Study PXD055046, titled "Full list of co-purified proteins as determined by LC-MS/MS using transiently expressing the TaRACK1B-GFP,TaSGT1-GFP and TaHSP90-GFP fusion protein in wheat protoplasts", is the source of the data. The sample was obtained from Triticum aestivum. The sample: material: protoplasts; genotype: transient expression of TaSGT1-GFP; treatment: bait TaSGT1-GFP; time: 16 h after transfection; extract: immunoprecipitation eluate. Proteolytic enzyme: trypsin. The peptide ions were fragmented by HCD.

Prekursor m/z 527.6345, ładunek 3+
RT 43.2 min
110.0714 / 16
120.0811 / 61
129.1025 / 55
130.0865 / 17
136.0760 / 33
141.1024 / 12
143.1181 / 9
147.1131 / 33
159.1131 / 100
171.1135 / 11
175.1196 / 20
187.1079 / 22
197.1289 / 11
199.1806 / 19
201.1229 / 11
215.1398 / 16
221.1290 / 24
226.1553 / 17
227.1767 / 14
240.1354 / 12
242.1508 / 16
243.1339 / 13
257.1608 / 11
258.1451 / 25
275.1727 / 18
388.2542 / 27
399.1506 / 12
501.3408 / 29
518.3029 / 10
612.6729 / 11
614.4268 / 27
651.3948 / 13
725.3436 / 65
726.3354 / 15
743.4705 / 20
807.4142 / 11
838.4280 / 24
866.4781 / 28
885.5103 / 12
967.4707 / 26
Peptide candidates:
- KPTPEGDLEILLQK	0.99
Elemental formula: C71H121N17O23
Monoisotopic mass: 1579.8821 Da
Error: -0.3 ppm
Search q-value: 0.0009
From protein: Beta-lactoglobulin (LGB, P02754)
Neutral mass: 1579.882 Da
Order not fixed by the main ion series: K1-P2, T3-D7
Explained peaks:
- y(1)-H2O, 129.1025
- y(1)-NH3, 130.0865
- y(1), 147.1131
- b(2), 226.1553
- y(2)-H2O, 257.1608
- y(2)-NH3, 258.1451
- y(2), 275.1727
- y(3), 388.2542
- int. PEGD, 399.1506
- y(4), 501.3408
- y(5), 614.4268
- b(7), 725.3436
- y(6), 743.4705
- b(8), 838.4280
- b(9), 967.4707